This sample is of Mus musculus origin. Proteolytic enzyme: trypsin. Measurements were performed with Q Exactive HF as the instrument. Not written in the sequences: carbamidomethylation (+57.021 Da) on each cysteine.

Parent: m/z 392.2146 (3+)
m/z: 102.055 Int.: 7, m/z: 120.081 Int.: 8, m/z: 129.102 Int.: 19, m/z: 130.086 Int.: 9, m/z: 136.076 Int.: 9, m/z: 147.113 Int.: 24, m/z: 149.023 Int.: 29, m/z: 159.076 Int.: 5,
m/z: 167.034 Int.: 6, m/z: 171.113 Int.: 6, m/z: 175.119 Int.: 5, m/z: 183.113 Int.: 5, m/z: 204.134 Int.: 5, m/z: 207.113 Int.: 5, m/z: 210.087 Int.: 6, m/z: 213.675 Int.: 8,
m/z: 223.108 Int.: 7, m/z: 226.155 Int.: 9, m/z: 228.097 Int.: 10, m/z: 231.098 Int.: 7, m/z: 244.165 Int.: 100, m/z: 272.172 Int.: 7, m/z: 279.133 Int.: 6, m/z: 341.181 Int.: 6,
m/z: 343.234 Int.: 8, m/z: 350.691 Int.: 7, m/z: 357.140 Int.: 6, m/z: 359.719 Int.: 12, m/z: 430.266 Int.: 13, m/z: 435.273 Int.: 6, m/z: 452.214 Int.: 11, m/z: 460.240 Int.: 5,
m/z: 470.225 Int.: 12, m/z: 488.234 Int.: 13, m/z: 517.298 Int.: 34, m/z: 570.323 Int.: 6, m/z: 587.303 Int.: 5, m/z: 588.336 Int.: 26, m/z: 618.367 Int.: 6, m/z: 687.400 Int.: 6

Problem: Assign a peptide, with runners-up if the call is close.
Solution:
1. LGSTEVASSVPK: confident

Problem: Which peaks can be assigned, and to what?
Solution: 102.06: immonium E, 129.10: y1-H2O, 130.09: y1-NH3, 147.11: y1, 159.08: internal-AS, 171.11: b2, 226.16: y2-H2O, 231.10: internal-TE, 244.17: y2, 341.18: b4-H2O, 343.23: y3, 430.27: y4, 460.24: a5, 470.23: b5-H2O, 488.23: b5, 517.30: y5, 570.32: y6-H2O, 587.30: b6, 588.34: y6, 687.40: y7

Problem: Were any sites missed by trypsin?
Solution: The peptide contains none.

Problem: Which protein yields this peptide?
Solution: YTH domain-containing family protein 2 (Ythdf2, Q91YT7), residues 194 to 205.

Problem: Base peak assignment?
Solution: The signal at m/z 244.165 is annotated y2: the last 2 residues (PK), charge 1+.

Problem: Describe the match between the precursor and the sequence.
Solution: Expected m/z 392.2153; deviation -1.8 ppm.